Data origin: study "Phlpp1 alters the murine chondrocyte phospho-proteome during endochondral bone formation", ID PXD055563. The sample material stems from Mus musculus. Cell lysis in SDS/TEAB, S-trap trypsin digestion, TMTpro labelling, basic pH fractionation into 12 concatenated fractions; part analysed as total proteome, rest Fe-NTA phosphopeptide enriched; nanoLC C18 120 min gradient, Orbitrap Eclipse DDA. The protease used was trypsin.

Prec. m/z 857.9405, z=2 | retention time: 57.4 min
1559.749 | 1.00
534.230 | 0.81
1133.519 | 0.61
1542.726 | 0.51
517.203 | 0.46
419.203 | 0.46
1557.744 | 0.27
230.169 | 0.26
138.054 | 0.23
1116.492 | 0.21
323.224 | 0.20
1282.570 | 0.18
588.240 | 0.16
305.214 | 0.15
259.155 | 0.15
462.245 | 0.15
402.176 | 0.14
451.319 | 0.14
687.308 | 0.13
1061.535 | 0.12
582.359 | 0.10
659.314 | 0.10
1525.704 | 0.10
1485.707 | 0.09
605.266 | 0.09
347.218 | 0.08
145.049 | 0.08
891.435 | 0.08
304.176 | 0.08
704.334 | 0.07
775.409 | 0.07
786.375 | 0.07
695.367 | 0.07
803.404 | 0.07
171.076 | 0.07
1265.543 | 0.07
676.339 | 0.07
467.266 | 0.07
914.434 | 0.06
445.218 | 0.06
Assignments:
ion	m/z
y1	451.319
y2	582.359
b2	304.176
b3	419.203
b4	534.230
b5	605.266
b6	704.334
b7	803.404
b10	1133.519
b3-NH3	402.176
b4-NH3	517.203
b5-NH3	588.240
b6-NH3	687.308
b7-NH3	786.375
b8-NH3	914.434
b10-NH3	1116.492
a6	676.339
a7	775.409
tag ion	305.214
Best candidate: RFDDAVVQSDMK[TMTpro] 99%
Precursor mass error: -0.9 ppm
Share of listed intensity explained: 50%
Protein match: Heat shock cognate 71 kDa protein (Hspa8, P63017)
Protein positions: 77-88
Organism: Mus musculus
Precursor neutral mass: 1713.866 Da